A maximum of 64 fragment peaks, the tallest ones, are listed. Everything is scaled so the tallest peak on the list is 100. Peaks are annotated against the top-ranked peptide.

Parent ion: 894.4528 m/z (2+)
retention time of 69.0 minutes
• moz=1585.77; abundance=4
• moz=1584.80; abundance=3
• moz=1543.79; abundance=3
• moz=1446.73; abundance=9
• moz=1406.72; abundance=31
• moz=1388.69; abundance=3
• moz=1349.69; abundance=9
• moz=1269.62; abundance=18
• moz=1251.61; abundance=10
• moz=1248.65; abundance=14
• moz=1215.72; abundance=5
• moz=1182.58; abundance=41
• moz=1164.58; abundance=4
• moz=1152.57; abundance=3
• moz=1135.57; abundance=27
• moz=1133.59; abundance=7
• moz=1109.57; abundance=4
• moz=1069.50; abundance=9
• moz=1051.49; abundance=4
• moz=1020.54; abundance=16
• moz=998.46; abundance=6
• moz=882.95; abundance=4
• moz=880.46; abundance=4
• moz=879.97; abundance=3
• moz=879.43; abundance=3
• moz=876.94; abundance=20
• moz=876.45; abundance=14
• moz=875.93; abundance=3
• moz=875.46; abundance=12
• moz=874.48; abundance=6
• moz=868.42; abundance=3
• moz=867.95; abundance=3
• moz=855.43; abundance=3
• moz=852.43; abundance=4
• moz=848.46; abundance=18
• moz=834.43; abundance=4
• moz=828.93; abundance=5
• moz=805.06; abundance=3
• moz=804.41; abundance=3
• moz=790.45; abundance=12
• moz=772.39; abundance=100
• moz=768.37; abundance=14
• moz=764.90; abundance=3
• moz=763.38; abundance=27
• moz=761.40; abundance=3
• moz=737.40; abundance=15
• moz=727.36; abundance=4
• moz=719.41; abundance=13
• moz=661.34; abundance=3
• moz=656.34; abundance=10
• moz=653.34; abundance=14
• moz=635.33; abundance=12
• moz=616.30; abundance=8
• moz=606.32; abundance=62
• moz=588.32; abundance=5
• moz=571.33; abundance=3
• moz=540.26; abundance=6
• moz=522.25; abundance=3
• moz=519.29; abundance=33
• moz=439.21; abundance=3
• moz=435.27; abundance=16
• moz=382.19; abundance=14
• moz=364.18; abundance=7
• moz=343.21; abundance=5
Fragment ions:
* 364.18 = b3-H2O
* 382.19 = b3
* 439.21 = b4
* 519.29 = y5
* 522.25 = b5-H2O
* 540.26 = b5
* 588.32 = y6-H2O
* 606.32 = y6
* 635.33 = b6-H2O
* 653.34 = b6
* 719.41 = y7
* 763.38 = y15-H2O 2+
* 768.37 = b7
* 772.39 = y15 2+
* 790.45 = y8
* 828.93 = y16 2+
* 998.46 = b9
* 1020.54 = y10
* 1051.49 = b10-H2O
* 1069.50 = b10
* 1135.57 = y11
* 1164.58 = b11-H2O
* 1182.58 = b11
* 1248.65 = y12
* 1251.61 = b12-H2O
* 1269.62 = b12
* 1349.69 = y13
* 1406.72 = y14
* 1543.79 = y15
Top hit: MIHGTIDETAISPFAGK, very high, 99%
Modified residues: none; Error: -0.7 ppm; Intensity explained: 71%; Cleavages seen: 11 of 16; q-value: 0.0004; Observed mass: 1786.891 Da; Order not shown by the fragments: E8-T9, P13-K17

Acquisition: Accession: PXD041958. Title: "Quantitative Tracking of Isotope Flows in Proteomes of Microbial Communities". Recorded for this sample: organism: acid mine drainage microbial community; material: biofilm; time: time point 0; setting: laboratory bioreactor, 40 °C, aerobic. Peptides were produced with trypsin as the protease. Measured on LTQ Orbitrap Velos (CID).